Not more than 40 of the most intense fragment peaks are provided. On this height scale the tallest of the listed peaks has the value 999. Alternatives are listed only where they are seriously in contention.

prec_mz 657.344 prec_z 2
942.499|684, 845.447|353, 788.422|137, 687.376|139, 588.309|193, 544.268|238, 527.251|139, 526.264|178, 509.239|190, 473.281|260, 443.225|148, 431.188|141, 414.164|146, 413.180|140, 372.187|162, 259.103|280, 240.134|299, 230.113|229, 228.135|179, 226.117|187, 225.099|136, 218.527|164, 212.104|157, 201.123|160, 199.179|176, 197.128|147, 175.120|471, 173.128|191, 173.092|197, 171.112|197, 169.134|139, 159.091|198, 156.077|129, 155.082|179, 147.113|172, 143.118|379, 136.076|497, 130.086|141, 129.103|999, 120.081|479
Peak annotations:
- 942.499: y9
- 175.120: y1
- 143.118: a2
- 845.447: y8
- 240.134: b3-H2O
- 473.281: y4
- 171.112: b2
- 588.309: y5
- 509.239: b6-NH3
- 526.264: b6
- 372.187: b4
- 687.376: y6
- 788.422: y7
Proposed peptides:
1. GLSNPGTVDNIAR (prob. 99%)
Modified residues: none
Monoisotopic mass: 1312.6735 Da
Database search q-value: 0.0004
Measured neutral mass: 1312.673 Da
Peptide ends: one end was not made by the enzyme

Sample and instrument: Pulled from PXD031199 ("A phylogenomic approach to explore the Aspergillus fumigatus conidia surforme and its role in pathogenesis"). Recorded for this sample: material: conidial surface peptides (trypsin shaving); medium: potato dextrose agar. Proteins were cut into peptides with trypsin. The data come from Q Exactive HF.